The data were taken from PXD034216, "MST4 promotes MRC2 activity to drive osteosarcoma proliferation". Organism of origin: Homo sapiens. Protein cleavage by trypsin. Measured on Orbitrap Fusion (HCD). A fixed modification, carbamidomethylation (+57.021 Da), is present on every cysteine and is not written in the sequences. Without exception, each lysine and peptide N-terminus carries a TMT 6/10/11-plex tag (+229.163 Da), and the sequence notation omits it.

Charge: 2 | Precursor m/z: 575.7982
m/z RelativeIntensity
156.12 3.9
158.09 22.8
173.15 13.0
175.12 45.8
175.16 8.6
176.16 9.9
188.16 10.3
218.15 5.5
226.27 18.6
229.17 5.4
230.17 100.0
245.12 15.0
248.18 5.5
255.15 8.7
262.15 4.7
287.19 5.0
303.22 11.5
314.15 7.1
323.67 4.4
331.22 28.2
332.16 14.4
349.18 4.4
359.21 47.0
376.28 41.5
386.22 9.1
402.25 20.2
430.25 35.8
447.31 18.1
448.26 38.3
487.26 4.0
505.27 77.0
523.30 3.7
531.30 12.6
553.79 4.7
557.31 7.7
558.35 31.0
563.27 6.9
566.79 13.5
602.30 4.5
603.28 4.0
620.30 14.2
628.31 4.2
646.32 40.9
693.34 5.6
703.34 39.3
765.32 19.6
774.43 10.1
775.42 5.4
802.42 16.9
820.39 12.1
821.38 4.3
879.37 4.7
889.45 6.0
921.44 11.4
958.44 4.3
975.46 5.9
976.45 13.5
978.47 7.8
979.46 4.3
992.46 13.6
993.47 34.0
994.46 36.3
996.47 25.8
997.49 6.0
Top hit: TAEN[Deamidated]GVSSR
Assignment confidence: high
Also possible: none
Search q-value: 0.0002 | Source protein: N-alpha-acetyltransferase 25, NatB auxiliary subunit (NAA25, Q14CX7) | Measured neutral mass: 1149.582 Da
Ions assigned: 158.09 is y_1-NH3, 175.12 is y_1, 230.17 is whole tag, 245.12 is y_2-NH3, 262.15 is y_2, 303.22 is a_1, 331.22 is b_1, 332.16 is y_3-NH3, 349.18 is y_3, 402.25 is b_2, 487.26 is y_5-H2O, 505.27 is y_5, 531.30 is b_3, 566.79 is parent-H2O²⁺, 602.30 is y_6-H2O, 603.28 is y_6-NH3, 620.30 is y_6, 628.31 is b_4-H2O, 646.32 is b_4, 703.34 is b_5, 802.42 is b_6, 820.39 is y_8, 889.45 is b_7